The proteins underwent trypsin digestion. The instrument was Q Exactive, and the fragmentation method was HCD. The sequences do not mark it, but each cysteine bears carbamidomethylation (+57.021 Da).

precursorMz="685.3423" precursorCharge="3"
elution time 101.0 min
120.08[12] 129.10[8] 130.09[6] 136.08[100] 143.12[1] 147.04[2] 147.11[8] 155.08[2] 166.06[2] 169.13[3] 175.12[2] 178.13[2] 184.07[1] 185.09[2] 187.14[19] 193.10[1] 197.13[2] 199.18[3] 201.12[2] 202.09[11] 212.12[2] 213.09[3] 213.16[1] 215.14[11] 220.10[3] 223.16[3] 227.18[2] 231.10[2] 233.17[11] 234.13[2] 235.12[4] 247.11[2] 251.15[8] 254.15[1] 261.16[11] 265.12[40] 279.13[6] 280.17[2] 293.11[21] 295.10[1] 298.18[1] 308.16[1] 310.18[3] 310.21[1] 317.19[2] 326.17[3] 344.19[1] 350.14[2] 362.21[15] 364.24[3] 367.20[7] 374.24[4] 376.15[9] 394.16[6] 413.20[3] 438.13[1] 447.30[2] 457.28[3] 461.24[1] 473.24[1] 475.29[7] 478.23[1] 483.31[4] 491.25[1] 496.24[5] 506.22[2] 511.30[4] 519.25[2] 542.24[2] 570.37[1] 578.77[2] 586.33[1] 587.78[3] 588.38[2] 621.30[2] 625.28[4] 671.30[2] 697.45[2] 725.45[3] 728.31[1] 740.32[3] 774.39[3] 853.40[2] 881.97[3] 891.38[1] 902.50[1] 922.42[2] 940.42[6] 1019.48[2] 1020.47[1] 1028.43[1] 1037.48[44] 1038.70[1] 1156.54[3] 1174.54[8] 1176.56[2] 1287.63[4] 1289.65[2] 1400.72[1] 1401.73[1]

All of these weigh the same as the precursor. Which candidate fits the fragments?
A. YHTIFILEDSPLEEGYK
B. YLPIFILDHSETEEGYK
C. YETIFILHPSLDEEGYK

Selected: C, YETIFILHPSLDEEGYK. The matched b and y ions number 7 for A, 5 for B and 17 for C.

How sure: secure
Peaks accounted for: [(120.08, "immonium F"), (129.10, "y1-H2O"), (130.09, "y1-NH3"), (136.08, "immonium Y"), (147.11, "y1"), (185.09, "int PS"), (187.14, "int TI-CO"), (197.13, "int TI-H2O"), (199.18, "int IL-CO"), (201.12, "int SL"), (213.09, "int ET-H2O"), (215.14, "int TI"), (223.16, "int LH-CO"), (227.18, "int IL"), (231.10, "int ET"), (233.17, "int IF-CO"), (235.12, "int HP"), (251.15, "int LH"), (261.16, "int IF"), (265.12, "a2"), (280.17, "int PSL-H2O"), (293.11, "b2"), (298.18, "int PSL"), (310.18, "y2"), (350.14, "int EGY"), (362.21, "int TIF"), (364.24, "int ILH"), (367.20, "y3"), (374.24, "int IFI"), (376.15, "b3-H2O"), (394.16, "b3"), (413.20, "int PSLD"), (475.29, "int TIFI"), (478.23, "y4-H2O"), (491.25, "int ETIF"), (496.24, "y4"), (511.30, "int FILH"), (519.25, "y9++"), (542.24, "int PSLDE"), (578.77, "y10-H2O++"), (587.78, "y10++"), (625.28, "y5"), (740.32, "y6"), (774.39, "y13++"), (853.40, "y7"), (922.42, "y8-H2O"), (940.42, "y8"), (1019.48, "y9-H2O"), (1037.48, "y9"), (1156.54, "y10-H2O"), (1174.54, "y10"), (1287.63, "y11"), (1400.72, "y12"), (1401.73, "y12 13C")]